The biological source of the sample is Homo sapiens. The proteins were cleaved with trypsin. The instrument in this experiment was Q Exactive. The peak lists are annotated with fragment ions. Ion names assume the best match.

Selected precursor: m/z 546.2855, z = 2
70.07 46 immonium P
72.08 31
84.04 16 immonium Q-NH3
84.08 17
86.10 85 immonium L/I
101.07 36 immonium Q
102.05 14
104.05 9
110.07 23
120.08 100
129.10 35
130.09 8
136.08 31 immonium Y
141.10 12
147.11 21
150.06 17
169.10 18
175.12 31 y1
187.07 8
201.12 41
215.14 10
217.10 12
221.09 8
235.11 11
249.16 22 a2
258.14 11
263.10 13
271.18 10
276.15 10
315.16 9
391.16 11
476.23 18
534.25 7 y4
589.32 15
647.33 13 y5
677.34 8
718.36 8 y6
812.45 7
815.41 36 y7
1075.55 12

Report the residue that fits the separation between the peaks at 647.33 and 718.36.
Measured gap 71.03 versus residue mass 71.04: a match to alanine (A).

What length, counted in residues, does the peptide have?
Residues: 9.

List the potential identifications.
YLPALQGC[Propionamide]R (secure)

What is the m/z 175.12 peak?
Assignment for m/z 175.12: y1, i.e. the last residue (R), charge 1+.

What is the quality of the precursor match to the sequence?
m/z calculated: 546.2870. Resulting error: -2.7 ppm.